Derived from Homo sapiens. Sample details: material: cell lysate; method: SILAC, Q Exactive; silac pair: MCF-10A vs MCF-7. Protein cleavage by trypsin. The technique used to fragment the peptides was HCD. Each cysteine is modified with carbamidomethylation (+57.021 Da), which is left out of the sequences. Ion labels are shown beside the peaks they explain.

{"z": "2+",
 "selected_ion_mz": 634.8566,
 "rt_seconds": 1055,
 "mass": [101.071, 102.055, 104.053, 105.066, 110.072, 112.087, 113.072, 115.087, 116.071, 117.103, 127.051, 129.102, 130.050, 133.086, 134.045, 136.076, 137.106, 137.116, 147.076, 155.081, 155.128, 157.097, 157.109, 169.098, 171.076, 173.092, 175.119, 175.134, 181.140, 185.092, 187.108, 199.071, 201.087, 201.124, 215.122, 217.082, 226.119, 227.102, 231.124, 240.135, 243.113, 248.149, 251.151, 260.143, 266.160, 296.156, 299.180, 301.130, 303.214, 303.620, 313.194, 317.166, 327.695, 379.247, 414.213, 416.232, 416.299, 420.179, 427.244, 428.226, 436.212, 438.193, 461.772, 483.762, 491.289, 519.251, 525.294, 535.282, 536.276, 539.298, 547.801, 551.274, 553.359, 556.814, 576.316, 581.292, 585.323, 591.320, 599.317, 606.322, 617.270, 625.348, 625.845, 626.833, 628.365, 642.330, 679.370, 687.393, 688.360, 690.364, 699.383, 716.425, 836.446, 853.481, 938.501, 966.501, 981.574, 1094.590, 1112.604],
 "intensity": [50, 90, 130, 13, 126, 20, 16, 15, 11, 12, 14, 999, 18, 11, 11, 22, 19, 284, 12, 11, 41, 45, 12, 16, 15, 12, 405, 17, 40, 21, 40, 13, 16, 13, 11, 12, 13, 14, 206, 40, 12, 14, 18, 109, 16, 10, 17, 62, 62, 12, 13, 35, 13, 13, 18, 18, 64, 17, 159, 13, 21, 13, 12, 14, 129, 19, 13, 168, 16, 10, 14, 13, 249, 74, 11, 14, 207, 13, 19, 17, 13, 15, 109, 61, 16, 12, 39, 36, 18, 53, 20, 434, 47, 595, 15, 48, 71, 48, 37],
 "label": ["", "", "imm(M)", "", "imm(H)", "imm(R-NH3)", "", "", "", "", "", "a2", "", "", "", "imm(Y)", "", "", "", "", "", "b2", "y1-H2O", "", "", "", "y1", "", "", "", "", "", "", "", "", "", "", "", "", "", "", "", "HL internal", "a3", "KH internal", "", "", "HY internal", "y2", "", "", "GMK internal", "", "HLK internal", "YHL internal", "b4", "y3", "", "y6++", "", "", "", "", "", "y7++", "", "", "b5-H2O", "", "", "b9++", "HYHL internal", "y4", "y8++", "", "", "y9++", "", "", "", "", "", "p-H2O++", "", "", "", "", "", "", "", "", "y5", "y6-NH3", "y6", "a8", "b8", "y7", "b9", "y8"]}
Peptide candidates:
1. VGMKHYHLKR (confidence 99%)
Modified residues: none
Elemental formula: C57H93N19O12S
Calculated mass: 1267.6972 Da
Error: +1.2 ppm
Measured neutral mass: 1267.699 Da